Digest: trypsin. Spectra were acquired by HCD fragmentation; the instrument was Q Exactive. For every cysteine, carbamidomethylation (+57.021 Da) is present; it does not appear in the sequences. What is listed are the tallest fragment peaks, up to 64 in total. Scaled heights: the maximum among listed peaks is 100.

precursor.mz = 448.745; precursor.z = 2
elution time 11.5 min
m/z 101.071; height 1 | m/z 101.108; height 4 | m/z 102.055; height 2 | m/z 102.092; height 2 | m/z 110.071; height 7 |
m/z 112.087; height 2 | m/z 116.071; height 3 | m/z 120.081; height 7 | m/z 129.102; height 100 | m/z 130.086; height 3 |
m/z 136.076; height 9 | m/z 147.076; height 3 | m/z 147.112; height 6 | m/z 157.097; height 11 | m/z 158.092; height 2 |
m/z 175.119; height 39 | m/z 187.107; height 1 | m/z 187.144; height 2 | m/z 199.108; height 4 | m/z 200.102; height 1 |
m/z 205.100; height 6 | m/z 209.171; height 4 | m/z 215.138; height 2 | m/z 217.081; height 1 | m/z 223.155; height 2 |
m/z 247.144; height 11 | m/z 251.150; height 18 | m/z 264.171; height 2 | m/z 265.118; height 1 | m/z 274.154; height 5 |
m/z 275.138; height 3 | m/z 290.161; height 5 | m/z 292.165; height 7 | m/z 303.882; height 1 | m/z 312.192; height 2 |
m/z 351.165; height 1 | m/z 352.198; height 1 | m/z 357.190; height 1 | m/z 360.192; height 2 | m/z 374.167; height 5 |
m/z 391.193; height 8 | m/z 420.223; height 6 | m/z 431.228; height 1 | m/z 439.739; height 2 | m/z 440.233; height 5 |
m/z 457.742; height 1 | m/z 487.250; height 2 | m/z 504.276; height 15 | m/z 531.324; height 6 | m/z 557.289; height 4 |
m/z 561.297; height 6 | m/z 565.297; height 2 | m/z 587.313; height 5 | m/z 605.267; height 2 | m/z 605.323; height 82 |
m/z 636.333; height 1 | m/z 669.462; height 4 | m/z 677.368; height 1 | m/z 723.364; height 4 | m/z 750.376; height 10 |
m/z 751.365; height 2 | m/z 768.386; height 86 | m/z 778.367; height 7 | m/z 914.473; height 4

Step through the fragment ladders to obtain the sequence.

Precursor m/z 448.745 at 2+ works out to 895.475 Da neutral mass.

The y series is read from the C-terminus and starts from water plus a proton (19.018):
y1 175.119: +156.101 = R
y3 391.193: +216.074 = a gap that may be D + T, or E + S (this step gives no order)
y4 504.276: +113.083 = L/I
y5 605.323: +101.047 = T
y6 768.386: +163.063 = Y
Delta mass, final y ion to intact peptide (MH+): 128.10 = K

Result: KYTL[216.074 Da]R, incomplete where a mass is shown. Mass does not tell L from I, so L stands for either.

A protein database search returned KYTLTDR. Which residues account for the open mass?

TD accounts for the 216.074 gap (calc. 216.075).
Total: 895.476 Da calculated, 895.475 Da from the precursor.

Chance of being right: 0.99
Labelled peaks: 101.108 [a1]; 112.087 [immonium R-NH3]; 136.076 [immonium Y]; 158.092 [y1-NH3]; 175.119 [y1]; 187.144 [internal-TL-CO]; 215.138 [internal-TL]; 217.081 [internal-TD]; 264.171 [a2]; 265.118 [internal-YT]; 274.154 [b2-H2O]; 275.138 [b2-NH3]; 292.165 [b2]; 374.167 [y3-NH3]; 391.193 [y3]; 439.739 [parent-H2O 2+]; 440.233 [parent-NH3 2+]; 487.250 [y4-NH3]; 504.276 [y4]; 587.313 [y5-H2O]; 605.323 [y5]; 750.376 [y6-H2O]; 751.365 [y6-NH3]; 768.386 [y6]